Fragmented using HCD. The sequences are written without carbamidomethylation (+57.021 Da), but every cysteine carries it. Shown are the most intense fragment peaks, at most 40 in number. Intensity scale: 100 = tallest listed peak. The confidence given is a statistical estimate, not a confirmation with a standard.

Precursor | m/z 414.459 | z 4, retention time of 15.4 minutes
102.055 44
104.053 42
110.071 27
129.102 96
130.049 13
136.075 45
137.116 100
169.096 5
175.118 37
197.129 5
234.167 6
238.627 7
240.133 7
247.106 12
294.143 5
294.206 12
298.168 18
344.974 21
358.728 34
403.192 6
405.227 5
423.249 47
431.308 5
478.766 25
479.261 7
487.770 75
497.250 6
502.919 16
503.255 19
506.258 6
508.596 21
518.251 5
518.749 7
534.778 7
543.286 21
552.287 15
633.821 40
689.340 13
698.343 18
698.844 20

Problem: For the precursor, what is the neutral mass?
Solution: Evaluating 4 × (m/z − 1.00728) gives 1653.807 Da.

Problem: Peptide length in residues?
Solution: Number of residues: 12.

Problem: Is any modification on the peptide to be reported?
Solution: No, there is none to report.

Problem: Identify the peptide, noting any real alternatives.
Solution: MKEYEEEERKKR
Assignment confidence: confident

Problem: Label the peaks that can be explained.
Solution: 487.770 [y7^2+], 423.249 [y6^2+], 136.075 [Imm-Y], 102.055 [Imm-E], 104.053 [Imm-M], 633.821 [y9^2+], 175.118 [y1], 358.728 [y5^2+], 478.766 [y7-18^2+], 543.286 [y8-18^2+], 508.596 [y11^3+], 698.844 [y10^2+ iso1], 698.343 [y10^2+], 552.287 [y8^2+], 689.340 [y10-18^2+], 294.206 [y4^2+], 479.261 [y7-17^2+], 431.308 [y3]

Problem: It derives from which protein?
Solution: Hsp90 co-chaperone Cdc37 (CDC37, Q16543), residues 275 to 286.

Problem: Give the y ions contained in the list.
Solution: y1, y3, y4, y5, y6, y7, y8, y9, y10 and y11.

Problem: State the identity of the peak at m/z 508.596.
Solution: The peak at m/z 508.596 comes from y11^3+, that is, the last 11 residues (KEYEEEERKKR), charge 3+.